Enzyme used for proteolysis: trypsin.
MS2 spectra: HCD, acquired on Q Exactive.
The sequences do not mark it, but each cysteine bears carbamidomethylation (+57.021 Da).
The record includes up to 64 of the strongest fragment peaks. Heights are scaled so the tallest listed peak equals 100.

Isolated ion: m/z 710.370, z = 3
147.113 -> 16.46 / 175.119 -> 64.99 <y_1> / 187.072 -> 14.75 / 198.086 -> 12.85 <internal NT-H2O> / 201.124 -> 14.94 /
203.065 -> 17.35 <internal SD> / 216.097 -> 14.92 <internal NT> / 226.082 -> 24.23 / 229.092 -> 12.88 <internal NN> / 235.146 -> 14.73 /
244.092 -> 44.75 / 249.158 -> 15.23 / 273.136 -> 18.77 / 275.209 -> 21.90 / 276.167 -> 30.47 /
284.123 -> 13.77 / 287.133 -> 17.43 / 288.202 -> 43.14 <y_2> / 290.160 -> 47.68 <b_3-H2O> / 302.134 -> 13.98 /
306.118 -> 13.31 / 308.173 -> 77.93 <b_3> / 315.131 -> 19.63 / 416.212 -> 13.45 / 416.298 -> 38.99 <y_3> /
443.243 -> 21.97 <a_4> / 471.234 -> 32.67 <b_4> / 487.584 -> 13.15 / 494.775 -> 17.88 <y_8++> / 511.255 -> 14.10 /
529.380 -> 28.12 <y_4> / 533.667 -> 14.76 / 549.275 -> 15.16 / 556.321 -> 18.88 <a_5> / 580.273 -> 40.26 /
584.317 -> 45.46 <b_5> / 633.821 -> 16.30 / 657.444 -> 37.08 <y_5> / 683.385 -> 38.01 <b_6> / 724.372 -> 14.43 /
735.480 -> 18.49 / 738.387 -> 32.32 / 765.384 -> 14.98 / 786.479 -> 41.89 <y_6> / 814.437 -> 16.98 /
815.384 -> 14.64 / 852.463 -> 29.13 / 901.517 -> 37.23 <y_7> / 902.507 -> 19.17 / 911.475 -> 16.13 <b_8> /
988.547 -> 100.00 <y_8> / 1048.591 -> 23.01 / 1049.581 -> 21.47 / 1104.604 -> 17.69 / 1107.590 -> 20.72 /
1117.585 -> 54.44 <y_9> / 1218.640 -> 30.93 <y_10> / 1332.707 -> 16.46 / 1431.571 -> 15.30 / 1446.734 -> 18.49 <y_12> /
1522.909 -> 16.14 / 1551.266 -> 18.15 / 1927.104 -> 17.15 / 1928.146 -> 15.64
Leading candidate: GLHYLVNNTESDEQLKIR
Confidence: confident, 99%
Not ruled out: n/a
Mods: none | Molecular formula: C92H149N27O31 | Calculated monoisotopic mass: 2128.0913 Da | Explained intensity: 53% | Neutral mass: 2128.088 Da